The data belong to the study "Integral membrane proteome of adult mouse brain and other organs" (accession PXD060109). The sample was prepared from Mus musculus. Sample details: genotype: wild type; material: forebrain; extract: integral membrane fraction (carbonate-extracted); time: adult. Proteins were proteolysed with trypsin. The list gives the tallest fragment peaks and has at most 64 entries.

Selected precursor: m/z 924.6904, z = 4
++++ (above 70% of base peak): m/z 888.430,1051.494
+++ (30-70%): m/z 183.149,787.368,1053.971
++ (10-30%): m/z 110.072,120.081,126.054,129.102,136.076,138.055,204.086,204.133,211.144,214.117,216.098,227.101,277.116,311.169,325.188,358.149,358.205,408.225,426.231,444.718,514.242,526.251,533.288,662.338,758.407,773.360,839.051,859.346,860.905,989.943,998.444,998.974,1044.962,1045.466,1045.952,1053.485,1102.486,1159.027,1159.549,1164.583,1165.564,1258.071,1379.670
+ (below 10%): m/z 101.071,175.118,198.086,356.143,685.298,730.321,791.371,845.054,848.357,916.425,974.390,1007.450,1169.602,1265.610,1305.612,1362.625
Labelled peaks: y9 at 1051.49; y8 at 888.43; b19 2+ at 1053.97; int. PI-CO at 183.15; b15 2+ at 787.37; imm(Y) at 136.08; int. PIN at 325.19; y8 2+ at 444.72; b5 at 514.24; y12 at 1379.67; imm(F) at 120.08; int. NT at 216.10; y9 2+ at 526.25; b18 2+ at 989.94; b19-NH3 2+ at 1045.47; y1-H2O at 129.10; b16 2+ at 860.91; y10 at 1164.58; imm(H) at 110.07; int. PI at 211.14; b3 at 358.15; y6 at 662.34; b8 at 859.35; y2 at 204.13; b19-H2O 2+ at 1044.96; b23-NH3 2+ at 1258.07; b21 2+ at 1159.03; y5 at 533.29; y7-H2O at 773.36; int. PINT at 426.23; int. FE at 277.12; y18-NH3 2+ at 1053.49; b10 at 1102.49; int. PE at 227.10; b9 at 974.39; int. PEE at 356.14; int. NT-H2O at 198.09; y11 at 1265.61; y7 at 791.37; imm(Q) at 101.07; b17-H2O 2+ at 916.43; y12-NH3 at 1362.63; int. PEESLE at 685.30; b7 at 730.32
Candidate sequences:
1) YGHGVSEEDKGFGPIFEEQPINTIYPEESLEGK - high
Modifications: none; Monoisotopic mass: 3694.7315 Da; Precursor error: +0.3 ppm; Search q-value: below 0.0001; Source protein: Contactin-1 (Cntn1, P12960); Location: 28-60; Stretches of unproven order: Y1-H3, G4-V5, S6-E7, G11-I15, P20-I21, S29-E31, G32-K33